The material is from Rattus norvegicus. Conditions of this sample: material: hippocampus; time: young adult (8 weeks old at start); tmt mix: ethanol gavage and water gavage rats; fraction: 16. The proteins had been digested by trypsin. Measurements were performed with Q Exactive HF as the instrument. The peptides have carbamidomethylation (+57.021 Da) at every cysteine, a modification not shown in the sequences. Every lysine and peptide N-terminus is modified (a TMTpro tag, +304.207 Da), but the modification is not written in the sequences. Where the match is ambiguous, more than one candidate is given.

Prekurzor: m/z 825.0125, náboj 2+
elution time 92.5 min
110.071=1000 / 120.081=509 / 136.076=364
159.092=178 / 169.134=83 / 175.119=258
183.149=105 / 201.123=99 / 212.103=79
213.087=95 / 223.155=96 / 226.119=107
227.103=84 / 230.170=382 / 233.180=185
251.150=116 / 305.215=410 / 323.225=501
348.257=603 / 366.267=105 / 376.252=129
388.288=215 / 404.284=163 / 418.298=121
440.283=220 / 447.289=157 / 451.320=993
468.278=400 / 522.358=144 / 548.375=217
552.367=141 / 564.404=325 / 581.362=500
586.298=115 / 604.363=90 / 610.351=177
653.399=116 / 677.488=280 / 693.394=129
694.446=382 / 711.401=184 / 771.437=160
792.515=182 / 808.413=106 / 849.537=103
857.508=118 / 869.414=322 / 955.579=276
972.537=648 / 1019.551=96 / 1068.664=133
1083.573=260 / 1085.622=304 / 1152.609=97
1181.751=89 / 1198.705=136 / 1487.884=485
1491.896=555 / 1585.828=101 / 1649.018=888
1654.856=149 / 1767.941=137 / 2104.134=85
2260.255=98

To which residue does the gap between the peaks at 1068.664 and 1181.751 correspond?
A difference of 113.087 is observed; it matches leucine or isoleucine (L/I), residue mass 113.084.

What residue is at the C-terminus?
Lysine (K).

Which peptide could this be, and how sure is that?
YLIYDIIK (0.99)

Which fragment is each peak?
451.320 y_1
1649.018 precursor
972.537 b_5
581.362 b_2
305.215 intact tag
468.278 b_1
694.446 b_3
136.076 immonium Y
564.404 y_2
1085.622 b_6
677.488 y_3
955.579 y_5
440.283 a_1
792.515 y_4
1198.705 b_7
1068.664 y_6
857.508 b_4
1181.751 y_7

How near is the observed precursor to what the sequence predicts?
The expected m/z is 825.0121, making the error +0.5 ppm.

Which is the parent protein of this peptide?
mRNA-capping enzyme (Rngtt, A6IIL7), residues 359 to 366.

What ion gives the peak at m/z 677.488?
m/z 677.488 is due to y_3, that is, the last 3 residues (IIK), charge 1+.

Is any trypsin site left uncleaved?
No missed sites.